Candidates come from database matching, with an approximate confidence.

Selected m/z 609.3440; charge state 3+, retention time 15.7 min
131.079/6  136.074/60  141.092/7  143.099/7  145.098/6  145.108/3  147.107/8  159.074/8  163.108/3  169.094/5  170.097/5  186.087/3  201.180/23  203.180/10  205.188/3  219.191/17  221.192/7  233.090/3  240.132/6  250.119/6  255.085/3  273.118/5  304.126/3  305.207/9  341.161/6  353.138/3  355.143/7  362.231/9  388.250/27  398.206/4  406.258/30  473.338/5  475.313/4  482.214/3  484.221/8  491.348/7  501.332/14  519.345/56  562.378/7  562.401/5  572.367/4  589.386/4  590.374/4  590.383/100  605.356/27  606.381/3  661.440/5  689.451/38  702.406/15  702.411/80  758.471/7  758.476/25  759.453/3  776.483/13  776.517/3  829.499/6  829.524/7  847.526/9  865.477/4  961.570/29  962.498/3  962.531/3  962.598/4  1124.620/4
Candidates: {"(+304.21)-TLAVSANYPD(-18.01)GK(+304.21)": 0.90}
PTMs: an iTRAQ 8-plex tag on the N-terminus, dehydration on D10 and an iTRAQ 8-plex tag on K12 | Calculated monoisotopic mass: 1825.0195 Da | Share of listed intensity explained: 54% | From protein: Legume lectin domain-containing protein (Ahy_A09g041451, A0A445BCT0) | Location: 204-215 | Taxon: Arachis hypogaea
Fragment ions: imm. Y at 136.074 | int. AN at 186.087 | int. SAN at 273.118 | b1 at 406.258 | a2 at 491.348 | b2-H2O at 501.332 | b2 at 519.345 | a3 at 562.378 | b3-H2O at 572.367 | b3 at 590.383 | y3 at 605.356 | b4 at 689.451 | y4 at 702.406 | b5-H2O at 758.471 | b5 at 776.483 | b6-H2O at 829.499 | b6 at 847.526 | y5 at 865.477 | b7 at 961.570 | y6-NH3 at 962.498 | b8 at 1124.620

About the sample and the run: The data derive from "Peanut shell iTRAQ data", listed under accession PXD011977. The sample was taken from Arachis hypogaea. Digestion of the proteins employed trypsin. Instrument: TripleTOF 5600.